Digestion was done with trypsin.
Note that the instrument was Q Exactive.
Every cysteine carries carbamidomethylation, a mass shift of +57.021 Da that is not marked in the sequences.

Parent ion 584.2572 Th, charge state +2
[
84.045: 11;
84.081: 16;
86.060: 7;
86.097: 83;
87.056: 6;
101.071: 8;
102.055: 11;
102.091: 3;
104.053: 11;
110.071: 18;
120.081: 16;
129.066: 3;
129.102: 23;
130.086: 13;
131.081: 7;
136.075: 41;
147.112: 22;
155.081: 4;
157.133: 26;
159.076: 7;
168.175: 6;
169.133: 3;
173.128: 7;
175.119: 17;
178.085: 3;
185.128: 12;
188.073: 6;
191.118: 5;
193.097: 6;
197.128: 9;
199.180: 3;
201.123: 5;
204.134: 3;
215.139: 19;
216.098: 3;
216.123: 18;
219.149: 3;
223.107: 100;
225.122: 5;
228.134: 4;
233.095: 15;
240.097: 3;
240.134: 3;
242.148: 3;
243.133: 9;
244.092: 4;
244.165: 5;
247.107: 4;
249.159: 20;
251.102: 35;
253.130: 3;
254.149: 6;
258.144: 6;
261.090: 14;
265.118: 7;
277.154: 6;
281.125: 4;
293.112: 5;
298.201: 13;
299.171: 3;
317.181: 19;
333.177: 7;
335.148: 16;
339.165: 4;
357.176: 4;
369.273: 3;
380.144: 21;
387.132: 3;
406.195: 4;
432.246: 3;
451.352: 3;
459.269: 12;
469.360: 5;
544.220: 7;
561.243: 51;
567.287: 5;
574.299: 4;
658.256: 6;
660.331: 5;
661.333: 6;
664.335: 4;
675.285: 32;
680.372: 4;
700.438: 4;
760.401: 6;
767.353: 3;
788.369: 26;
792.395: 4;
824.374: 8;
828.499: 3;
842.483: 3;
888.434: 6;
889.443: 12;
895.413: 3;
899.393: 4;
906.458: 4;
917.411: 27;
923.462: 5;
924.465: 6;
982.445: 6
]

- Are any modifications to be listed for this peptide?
  None.

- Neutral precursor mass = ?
  The m/z less the proton mass (1.00728), all multiplied by 2, is 1166.500 Da.

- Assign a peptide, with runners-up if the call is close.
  {"SYELNPECR": "confident"}

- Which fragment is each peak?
  a_2 = 223.107, Imm-L/I = 86.097, y_4 = 561.243, Imm-Y = 136.075, b_2 = 251.102, y_5 = 675.285, y_7 = 917.411, y_6 = 788.369, b_3 = 380.144, internal EL-CO = 215.139, y_1 = 175.119, y_2 = 335.148, b_2-H2O = 233.095, Imm-E-H2O = 84.045, Imm-E = 102.055, internal EL = 243.133, y_4-NH3 = 544.220, internal YE-CO = 265.118, y_5-NH3 = 658.256, Imm-N = 87.056, internal EL-H2O = 225.122, internal YE = 293.112, y_4++ = 281.125, internal LN = 228.134, internal ELN = 357.176, internal YEL = 406.195, internal ELN-H2O = 339.165, y_7-H2O = 899.393, internal PEC = 387.132

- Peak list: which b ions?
  b2 and b3.

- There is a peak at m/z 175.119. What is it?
  Ion: y_1. m/z: 175.119. Corresponds to the last residue (R), charge 1+.